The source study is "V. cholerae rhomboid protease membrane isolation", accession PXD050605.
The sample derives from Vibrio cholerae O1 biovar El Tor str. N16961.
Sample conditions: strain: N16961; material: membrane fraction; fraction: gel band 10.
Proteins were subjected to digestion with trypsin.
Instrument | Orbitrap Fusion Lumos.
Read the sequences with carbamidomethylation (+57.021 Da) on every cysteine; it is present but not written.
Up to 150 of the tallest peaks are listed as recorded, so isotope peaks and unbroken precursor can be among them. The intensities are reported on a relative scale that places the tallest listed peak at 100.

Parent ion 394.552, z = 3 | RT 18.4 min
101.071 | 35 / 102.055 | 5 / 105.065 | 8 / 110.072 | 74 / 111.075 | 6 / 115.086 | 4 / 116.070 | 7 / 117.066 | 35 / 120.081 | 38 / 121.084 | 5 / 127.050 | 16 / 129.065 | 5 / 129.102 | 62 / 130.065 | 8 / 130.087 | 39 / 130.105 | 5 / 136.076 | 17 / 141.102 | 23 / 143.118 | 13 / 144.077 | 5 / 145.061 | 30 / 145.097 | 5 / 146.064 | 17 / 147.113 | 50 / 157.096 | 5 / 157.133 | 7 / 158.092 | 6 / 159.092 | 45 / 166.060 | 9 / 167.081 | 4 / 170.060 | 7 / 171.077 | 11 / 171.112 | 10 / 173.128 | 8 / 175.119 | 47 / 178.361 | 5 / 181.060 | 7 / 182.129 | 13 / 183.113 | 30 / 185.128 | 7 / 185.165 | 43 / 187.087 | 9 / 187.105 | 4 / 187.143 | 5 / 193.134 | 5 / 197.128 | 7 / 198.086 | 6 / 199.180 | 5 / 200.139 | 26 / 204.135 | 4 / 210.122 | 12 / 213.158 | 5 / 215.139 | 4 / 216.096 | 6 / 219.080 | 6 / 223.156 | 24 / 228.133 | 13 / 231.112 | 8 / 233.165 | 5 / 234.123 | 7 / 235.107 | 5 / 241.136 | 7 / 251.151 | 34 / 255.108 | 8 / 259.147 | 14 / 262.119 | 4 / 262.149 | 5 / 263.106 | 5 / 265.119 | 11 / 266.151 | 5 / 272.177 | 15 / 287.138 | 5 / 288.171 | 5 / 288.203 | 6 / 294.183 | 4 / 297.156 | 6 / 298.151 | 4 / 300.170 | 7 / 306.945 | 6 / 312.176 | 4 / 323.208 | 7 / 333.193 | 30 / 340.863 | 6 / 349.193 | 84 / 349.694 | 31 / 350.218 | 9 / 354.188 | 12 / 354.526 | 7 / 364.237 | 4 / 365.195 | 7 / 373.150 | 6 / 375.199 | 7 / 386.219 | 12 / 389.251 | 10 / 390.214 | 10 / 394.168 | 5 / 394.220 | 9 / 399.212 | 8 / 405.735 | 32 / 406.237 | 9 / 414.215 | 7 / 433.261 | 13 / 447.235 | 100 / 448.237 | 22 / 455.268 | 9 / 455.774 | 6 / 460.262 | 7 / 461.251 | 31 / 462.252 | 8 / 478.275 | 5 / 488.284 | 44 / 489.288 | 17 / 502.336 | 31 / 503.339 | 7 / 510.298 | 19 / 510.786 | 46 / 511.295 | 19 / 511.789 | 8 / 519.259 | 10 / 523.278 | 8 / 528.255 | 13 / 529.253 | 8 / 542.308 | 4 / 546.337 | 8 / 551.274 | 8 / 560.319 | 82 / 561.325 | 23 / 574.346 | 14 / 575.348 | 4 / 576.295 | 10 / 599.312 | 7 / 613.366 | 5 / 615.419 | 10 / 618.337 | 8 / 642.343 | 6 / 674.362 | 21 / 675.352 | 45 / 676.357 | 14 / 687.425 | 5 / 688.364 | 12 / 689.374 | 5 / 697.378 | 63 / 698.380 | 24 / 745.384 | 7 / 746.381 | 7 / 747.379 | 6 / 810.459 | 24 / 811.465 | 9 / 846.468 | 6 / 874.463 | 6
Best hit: GSQVIHIGGWK
Certainty: near certain
Modifications: none | Species: Vibrio cholerae | Precursor neutral mass: 1180.634 Da
Fragment assignments: y4+ (447.235), y6++ (349.193), y5+ (560.319), immonium H (110.072), y6+ (697.378), y1-H2O+ (129.102), y1+ (147.113), y9-NH3++ (510.786), immonium W (159.092), internal VI-CO (185.165), y1-NH3+ (130.087), a2+ (117.066), immonium Q (101.071), internal IH (251.151), y7++ (405.735), y6++ isotope (349.694), y2+ (333.193), b2+ (145.061), internal QV-CO (200.139), internal IH-CO (223.156), y7+ (810.459), y6+ isotope (698.380), y5+ isotope (561.325), y4+ isotope (448.237), b2-H2O+ (127.050), internal QV (228.133), internal IG-CO (143.118), y3+ (390.214), internal IG (171.112), y7+ isotope (811.465), y7++ isotope (406.237), y8++ (455.268), internal VIH (350.218), b3-H2O+ (255.108), internal HIGG (365.195), internal IGGW (414.215), internal SQ-H2O (198.086), internal SQ (216.096), y8++ isotope (455.774), immonium H isotope (111.075), y1-H2O+ isotope (130.105), internal QVIH (478.275), internal VI (213.158), internal IHI (364.237)